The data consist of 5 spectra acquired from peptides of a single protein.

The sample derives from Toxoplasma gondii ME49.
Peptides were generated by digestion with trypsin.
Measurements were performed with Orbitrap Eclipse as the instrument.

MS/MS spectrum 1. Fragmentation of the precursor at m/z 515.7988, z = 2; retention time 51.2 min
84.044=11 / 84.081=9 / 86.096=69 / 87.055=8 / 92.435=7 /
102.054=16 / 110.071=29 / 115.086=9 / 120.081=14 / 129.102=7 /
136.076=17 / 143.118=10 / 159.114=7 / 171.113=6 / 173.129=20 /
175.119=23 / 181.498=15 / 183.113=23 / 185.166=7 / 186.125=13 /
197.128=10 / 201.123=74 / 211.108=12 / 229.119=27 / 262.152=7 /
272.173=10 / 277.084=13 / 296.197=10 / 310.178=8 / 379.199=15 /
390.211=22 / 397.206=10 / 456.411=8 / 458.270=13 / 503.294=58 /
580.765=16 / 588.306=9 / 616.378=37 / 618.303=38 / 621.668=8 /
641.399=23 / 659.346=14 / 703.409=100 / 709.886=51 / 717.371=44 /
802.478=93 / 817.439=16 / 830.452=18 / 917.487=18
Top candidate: EVVSLLQSR
ID confidence: 0.99
Runners-up: -
Ion assignments:
175.119 → y1 +R
262.152 → y2 +S
390.211 → y3 +Q
503.294 → y4 +L
616.378 → y5 +L
703.409 → y6 +S
802.478 → y7 +V
229.119 → b2 +EV
211.108 → b2-H2O
310.178 → b3-H2O
397.206 → b4-H2O
102.054 → a1
201.123 → a2
84.044 → Imm-E-H2O
86.096 → Imm-L/I
Likely interfering peptide: LSIVC[+57.0215]SVPR [z=2] - y2 272.173, y4 458.270, y5 618.303, y6 717.371, y7 830.452, y8 917.487

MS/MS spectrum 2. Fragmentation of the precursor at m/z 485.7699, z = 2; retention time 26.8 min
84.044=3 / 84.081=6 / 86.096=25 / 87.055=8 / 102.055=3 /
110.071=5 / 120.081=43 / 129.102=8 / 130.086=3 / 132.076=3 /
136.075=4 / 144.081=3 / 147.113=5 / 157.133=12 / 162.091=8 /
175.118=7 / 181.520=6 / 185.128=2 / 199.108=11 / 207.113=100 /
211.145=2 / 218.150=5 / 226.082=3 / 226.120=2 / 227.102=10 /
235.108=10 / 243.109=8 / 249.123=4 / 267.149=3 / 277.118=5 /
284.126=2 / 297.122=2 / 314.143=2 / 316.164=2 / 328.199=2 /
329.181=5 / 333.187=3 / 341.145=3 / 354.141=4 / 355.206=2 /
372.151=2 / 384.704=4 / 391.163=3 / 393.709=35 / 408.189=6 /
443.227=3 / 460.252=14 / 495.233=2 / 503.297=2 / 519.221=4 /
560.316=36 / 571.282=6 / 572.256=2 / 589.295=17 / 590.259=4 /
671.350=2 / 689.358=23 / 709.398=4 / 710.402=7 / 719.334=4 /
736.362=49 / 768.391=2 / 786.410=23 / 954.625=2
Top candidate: ALPEGGIASR
ID confidence: 0.99
Runners-up: -
Ion assignments:
175.118 → y1 +R
333.187 → y3 +AS
503.297 → y5 +GI
560.316 → y6 +G
689.358 → y7 +E
786.410 → y8 +P
393.709 → y8++
185.128 → b2 +AL
316.164 → y3-NH3
671.350 → y7-H2O
384.704 → y8-H2O++
157.133 → a2
284.126 → PEG internal
329.181 → GIAS internal
341.145 → PEGG internal
84.044 → Imm-E-H2O
86.096 → Imm-L/I
102.055 → Imm-E

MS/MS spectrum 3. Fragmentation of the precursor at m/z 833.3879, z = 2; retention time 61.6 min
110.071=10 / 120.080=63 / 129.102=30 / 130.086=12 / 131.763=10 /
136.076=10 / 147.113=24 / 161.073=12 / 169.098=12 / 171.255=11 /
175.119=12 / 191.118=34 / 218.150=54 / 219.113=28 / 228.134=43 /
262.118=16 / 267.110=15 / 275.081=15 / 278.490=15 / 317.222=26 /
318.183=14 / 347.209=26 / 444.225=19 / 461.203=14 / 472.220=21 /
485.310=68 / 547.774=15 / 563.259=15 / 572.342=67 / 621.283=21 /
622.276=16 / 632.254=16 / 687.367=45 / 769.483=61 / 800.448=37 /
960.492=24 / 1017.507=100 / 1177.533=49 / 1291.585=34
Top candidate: LGGFNC[+57.0215]GC[+57.0215]LDSPAVAK
ID confidence: 0.99
Runners-up: -
Ion assignments:
147.113 → y1 +K
218.150 → y2 +A
317.222 → y3 +V
485.310 → y5 +PA
572.342 → y6 +S
687.367 → y7 +D
800.448 → y8 +L
960.492 → y9 +C[+57.0215]
1017.507 → y10 +G
1177.533 → y11 +C[+57.0215]
1291.585 → y12 +N
228.134 → b3 +LGG
129.102 → y1-H2O
130.086 → y1-NH3
472.220 → b5-NH3
632.254 → b6-NH3
169.098 → PA internal
262.118 → FN internal
275.081 → NC[+57.0215] internal
120.080 → Imm-F

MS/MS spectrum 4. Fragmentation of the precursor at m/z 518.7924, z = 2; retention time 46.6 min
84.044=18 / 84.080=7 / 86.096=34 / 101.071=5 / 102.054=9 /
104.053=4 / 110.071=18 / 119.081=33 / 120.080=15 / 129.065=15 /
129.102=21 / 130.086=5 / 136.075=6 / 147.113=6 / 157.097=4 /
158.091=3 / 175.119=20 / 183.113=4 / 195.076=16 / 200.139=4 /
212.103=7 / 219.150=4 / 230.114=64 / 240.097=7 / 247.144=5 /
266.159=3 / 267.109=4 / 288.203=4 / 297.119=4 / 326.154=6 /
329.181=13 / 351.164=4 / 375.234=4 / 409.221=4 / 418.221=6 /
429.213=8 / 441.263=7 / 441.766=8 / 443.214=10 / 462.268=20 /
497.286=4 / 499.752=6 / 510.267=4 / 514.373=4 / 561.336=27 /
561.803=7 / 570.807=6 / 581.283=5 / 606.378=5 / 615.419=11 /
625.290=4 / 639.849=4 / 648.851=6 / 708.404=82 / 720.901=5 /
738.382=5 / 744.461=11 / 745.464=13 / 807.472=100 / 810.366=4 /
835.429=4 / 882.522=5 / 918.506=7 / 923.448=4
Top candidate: TQVFVSSLR
ID confidence: 0.99
Runners-up: -
Ion assignments:
175.119 → y1 +R
288.203 → y2 +L
375.234 → y3 +S
462.268 → y4 +S
561.336 → y5 +V
708.404 → y6 +F
807.472 → y7 +V
230.114 → b2 +TQ
329.181 → b3 +V
158.091 → y1-NH3
918.506 → y8-NH3
212.103 → b2-H2O
219.150 → VF-CO internal
247.144 → VF internal
84.044 → Imm-Q-NH3
86.096 → Imm-L/I
101.071 → Imm-Q
120.080 → Imm-F

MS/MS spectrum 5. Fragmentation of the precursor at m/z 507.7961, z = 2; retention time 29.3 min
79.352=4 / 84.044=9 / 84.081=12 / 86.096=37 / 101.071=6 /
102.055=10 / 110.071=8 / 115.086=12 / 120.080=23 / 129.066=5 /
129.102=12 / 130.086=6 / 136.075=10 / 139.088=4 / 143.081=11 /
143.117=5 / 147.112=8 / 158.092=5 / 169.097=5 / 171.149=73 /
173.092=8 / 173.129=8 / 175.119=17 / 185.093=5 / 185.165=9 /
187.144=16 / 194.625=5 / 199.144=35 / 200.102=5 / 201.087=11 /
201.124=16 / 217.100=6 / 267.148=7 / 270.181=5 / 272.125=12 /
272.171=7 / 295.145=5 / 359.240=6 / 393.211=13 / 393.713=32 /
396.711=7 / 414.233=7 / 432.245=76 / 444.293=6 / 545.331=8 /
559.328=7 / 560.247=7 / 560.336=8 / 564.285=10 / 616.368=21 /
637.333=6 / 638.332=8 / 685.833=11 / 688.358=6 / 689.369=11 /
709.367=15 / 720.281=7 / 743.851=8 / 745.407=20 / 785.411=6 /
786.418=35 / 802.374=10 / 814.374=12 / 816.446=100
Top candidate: VVAEALPSTK
ID confidence: 0.99
Runners-up: -
Ion assignments:
147.112 → y1 +K
432.245 → y4 +PST
545.331 → y5 +L
616.368 → y6 +A
745.407 → y7 +E
816.446 → y8 +A
199.144 → b2 +VV
270.181 → b3 +A
129.102 → y1-H2O
130.086 → y1-NH3
414.233 → y4-H2O
171.149 → a2
173.092 → AE-CO internal
185.093 → PS internal
201.087 → AE internal
272.125 → AEA internal
84.044 → Imm-E-H2O
84.081 → Imm-K-NH3
86.096 → Imm-L/I
102.055 → Imm-E

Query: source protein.
Heavy metal translocating P-type ATPase subfamily protein (TGME49_201150, S8F6K7).